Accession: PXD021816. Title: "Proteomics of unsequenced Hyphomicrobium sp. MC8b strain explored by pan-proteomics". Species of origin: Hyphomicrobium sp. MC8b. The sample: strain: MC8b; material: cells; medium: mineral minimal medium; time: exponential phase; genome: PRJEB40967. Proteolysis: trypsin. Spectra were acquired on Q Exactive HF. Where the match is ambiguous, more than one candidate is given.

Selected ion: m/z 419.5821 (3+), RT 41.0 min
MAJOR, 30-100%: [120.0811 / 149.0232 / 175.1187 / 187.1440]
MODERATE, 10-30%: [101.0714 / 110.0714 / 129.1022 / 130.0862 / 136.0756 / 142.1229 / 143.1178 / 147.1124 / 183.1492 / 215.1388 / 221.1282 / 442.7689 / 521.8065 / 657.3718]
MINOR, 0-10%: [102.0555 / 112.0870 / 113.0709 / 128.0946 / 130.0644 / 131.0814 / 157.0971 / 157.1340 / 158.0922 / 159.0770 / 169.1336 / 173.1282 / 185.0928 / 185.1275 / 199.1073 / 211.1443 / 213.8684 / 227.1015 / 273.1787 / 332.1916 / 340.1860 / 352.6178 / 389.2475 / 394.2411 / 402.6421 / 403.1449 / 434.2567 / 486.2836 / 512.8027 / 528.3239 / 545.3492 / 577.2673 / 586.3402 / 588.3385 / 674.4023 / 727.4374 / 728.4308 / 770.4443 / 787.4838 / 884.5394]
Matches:
  TIASPLETIRR (99%)
PTMs: none; Precursor mass error: -0.3 ppm; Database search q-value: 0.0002; Observed mass: 1255.724 Da; Residues whose order the peaks leave open: T1-I2, T8-R10
Ion assignments: 102.06 (Imm-E) | 112.09 (Imm-R-NH3) | 131.08 (internal-AS-CO) | 157.10 (internal-SP-CO) | 157.13 (internal-IA-CO) | 158.09 (y1-NH3) | 159.08 (internal-AS) | 175.12 (y1) | 183.15 (internal-PL-CO) | 185.09 (internal-SP) | 185.13 (internal-IA) | 187.14 (a2) | 211.14 (internal-PL) | 215.14 (b2) | 273.18 (y4^2) | 340.19 (internal-PLE) | 394.24 (y6^2) | 434.26 (y7-NH3^2) | 442.77 (y7^2) | 486.28 (y8^2) | 512.80 (y9-H2O^2) | 521.81 (y9^2) | 528.32 (y4-NH3) | 545.35 (y4) | 657.37 (y5-NH3) | 674.40 (y5) | 770.44 (y6-NH3) | 787.48 (y6) | 884.54 (y7)